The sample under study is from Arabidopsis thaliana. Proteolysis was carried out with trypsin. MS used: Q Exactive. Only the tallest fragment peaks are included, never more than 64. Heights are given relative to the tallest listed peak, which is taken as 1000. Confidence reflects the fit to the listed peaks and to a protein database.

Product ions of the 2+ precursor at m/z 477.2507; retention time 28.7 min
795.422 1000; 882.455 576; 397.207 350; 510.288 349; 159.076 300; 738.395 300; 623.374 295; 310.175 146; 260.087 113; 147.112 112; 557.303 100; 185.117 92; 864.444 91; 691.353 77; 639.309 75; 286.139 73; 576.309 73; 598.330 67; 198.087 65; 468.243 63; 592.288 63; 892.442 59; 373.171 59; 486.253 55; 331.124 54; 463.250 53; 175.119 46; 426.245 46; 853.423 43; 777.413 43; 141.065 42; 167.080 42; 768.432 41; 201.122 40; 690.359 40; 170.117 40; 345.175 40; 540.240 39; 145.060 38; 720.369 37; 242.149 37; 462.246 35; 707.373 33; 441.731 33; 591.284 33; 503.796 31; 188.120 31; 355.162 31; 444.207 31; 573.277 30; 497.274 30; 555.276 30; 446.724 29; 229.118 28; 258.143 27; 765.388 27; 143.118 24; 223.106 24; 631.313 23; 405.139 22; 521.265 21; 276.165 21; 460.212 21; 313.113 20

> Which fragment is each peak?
{"y1": 147.112, "y2": 310.175, "y3": 397.207, "y4": 510.288, "y5": 623.374, "y6": 738.395, "y7": 795.422, "y8": 882.455, "y8^2": 441.731, "b2": 159.076, "b4": 331.124, "b5": 444.207, "y7-H2O": 777.413, "y8-H2O": 864.444, "b2-H2O": 141.065, "b3-H2O": 198.087, "b4-H2O": 313.113, "precursor-H2O^2": 468.243, "int(SG)": 145.060, "int(LS)": 201.122, "int(DI)": 229.118, "int(SGD)": 260.087, "int(GDI)": 286.139, "int(SGDI)": 373.171}

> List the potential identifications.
{"ASGDILSYK": "99%"}